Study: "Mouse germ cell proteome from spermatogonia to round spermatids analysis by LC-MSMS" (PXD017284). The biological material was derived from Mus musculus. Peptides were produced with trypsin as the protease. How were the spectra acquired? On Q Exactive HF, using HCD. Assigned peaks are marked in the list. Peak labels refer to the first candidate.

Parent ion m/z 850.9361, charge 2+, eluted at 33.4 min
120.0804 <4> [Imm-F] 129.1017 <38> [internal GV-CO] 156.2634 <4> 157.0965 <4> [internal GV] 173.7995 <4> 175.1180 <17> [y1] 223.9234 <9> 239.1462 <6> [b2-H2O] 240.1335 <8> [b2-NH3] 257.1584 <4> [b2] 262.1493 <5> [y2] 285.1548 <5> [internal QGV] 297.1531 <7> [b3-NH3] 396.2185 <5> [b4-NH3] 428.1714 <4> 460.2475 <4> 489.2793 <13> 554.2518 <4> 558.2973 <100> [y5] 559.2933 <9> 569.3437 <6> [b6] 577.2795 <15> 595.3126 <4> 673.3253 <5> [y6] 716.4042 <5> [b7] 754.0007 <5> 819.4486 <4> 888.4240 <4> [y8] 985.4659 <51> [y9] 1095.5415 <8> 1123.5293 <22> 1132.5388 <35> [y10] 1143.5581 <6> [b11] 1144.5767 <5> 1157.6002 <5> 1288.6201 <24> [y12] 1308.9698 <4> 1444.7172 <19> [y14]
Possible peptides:
1. KQGVGVFPSQDPAQSR	99%
Modifications: none
Molecular formula: C73H117N23O24
Calculated monoisotopic mass: 1699.8642 Da
Mass error: -3.8 ppm
Matched intensity: 74%
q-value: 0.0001
Source protein: Isoform 2 of Synergin gamma (Synrg, Q5SV85-2)
Position in protein: 192-207
Protein's organism: Mus musculus
Measured neutral mass: 1699.858 Da
Residues the ladder does not order: K1-Q2, G3-V4, G5-V6, S9-Q10, P12-Q14